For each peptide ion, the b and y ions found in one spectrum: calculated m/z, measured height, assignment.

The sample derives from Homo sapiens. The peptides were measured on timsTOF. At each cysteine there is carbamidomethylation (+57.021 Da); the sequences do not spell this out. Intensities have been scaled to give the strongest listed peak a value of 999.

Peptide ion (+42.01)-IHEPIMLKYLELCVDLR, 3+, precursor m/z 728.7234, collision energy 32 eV
438.736	772	b7++
502.784	772	b8++
519.256	455	b4+
590.805	999	y9++
632.340	471	b5+
654.853	585	y10++
711.395	536	y11++
775.413	357	y6+
876.465	447	b7+
904.456	625	y7+
1308.698	512	y10+

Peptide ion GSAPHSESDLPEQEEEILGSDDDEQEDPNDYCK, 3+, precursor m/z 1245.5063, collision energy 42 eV
307.143	526	y2+
470.207	397	y3+
666.284	366	b7+
796.329	503	y6+
797.337	961	b15++
861.858	999	b16++
868.343	389	b9+
893.821	595	y15++
911.356	381	y7+
918.400	442	b17++
950.363	808	y16++
974.942	488	b18++
981.427	610	b10+
1006.905	862	y17++
1168.458	259	y9+
1284.031	724	b24++
1348.060	671	b25++
1377.546	701	y23++
1470.095	709	b27++

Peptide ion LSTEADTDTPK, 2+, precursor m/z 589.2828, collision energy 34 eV
244.166	999	y2+
561.288	161	y5+
747.352	494	y7+
876.395	505	y8+
977.442	817	y9+

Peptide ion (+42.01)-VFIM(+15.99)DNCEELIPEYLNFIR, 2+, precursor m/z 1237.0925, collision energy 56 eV
435.271	455	y3+
549.314	345	y4+
662.398	360	y5+
825.462	617	y6+
1051.557	999	y8+
1164.641	264	y9+

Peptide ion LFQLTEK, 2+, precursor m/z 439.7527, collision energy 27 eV
276.155	793	y2+
377.203	744	y3+
389.218	823	b3+
490.287	685	y4+
618.346	813	y5+
765.414	999	y6+

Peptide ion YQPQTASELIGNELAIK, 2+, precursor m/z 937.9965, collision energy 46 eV
292.129	648	b2+
689.325	889	b6+
744.425	999	y7+
776.357	714	b7+
857.509	582	y8+
1099.636	867	y10+
1186.668	439	y11+
1257.705	406	y12+
1358.753	252	y13+

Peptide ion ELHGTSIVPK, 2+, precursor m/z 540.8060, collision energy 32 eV
244.166	999	y2+
380.193	295	b3+
437.214	447	b4+
538.262	356	b5+
625.294	492	b6+
701.419	394	y7+
738.378	795	b7+
837.446	590	b8+
838.478	409	y8+

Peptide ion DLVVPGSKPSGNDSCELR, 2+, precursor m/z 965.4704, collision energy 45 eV
328.187	919	b3+
427.255	878	b4+
664.308	999	y5+
779.335	515	y6+
950.400	313	y8+
1134.484	394	y10+
1406.633	373	y13+

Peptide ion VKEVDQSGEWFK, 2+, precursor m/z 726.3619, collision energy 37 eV
480.261	367	y3+
571.309	562	b5+
666.325	749	y5+
753.357	999	y6+
881.415	180	y7+
972.463	320	b9+
996.442	531	y8+
1095.510	531	y9+
1224.553	414	y10+